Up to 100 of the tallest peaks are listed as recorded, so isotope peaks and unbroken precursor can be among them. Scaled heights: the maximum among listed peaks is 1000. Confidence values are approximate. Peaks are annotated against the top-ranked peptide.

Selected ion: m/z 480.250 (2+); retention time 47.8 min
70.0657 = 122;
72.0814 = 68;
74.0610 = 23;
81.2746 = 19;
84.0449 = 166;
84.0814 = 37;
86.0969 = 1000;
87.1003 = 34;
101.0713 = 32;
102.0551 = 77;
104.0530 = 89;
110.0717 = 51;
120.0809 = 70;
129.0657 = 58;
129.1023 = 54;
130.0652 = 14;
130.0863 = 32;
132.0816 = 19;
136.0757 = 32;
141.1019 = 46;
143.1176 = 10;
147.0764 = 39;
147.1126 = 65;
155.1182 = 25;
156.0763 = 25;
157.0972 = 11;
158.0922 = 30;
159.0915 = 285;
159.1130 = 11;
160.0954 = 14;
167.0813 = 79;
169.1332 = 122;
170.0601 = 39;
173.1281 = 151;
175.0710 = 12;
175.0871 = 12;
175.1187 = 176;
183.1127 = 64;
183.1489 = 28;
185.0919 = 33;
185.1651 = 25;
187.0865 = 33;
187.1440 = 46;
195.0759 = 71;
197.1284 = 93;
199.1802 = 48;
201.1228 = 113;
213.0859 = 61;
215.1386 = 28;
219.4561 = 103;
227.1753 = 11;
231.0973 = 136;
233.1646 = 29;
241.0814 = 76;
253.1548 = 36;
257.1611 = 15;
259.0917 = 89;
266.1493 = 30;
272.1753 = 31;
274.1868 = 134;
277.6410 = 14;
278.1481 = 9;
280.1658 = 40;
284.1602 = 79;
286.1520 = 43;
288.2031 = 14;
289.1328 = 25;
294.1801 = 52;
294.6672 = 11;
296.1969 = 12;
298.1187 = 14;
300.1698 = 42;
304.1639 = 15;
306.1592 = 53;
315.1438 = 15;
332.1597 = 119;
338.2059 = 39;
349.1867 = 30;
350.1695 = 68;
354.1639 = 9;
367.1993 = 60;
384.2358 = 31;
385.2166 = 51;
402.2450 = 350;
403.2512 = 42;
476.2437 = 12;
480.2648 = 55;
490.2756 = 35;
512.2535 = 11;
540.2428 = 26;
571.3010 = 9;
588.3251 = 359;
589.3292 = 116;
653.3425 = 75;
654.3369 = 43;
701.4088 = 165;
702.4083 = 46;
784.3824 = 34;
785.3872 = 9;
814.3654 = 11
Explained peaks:
72.0814  imm. V
84.0449  imm. E-H2O
86.0969  imm. L/I
87.1003  imm. L/I iso1
101.0713  imm. Q
102.0551  a1
158.0922  y1-NH3
159.0915  imm. W
160.0954  imm. W iso1
175.1187  y1
231.0973  a2
241.0814  b2-H2O
257.1611  y2-NH3
259.0917  b2
272.1753  internal-LW-CO
274.1868  y2
286.1520  y4-NH3++
294.6672  y4++
300.1698  internal-LW
315.1438  internal-WQ
354.1639  b3-H2O
384.2358  y3-H2O
385.2166  y3-NH3
402.2450  y3
403.2512  y3 iso1
540.2428  b4-H2O
571.3010  y4-NH3
588.3251  y4
589.3292  y4 iso1
701.4088  y5
702.4083  y5 iso1
Best candidate: EELWQVR (98%)
Calculated mass: 958.4872 Da; Matched intensity: 55%; Bonds covered: 5 of 6; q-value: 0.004; Protein: LD30822p (Dmel\CG6293, Q9VH02); Order taken from the database: none

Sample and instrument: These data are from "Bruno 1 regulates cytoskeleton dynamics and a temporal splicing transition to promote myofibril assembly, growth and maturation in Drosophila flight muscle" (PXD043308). The material is from Drosophila melanogaster. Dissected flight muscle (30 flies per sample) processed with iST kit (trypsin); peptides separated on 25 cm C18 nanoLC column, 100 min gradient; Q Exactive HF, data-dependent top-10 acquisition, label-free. The sample: material: flight muscle. enzyme=trypsin. The fragmentation method was HCD, and the measurements were made on Q Exactive HF.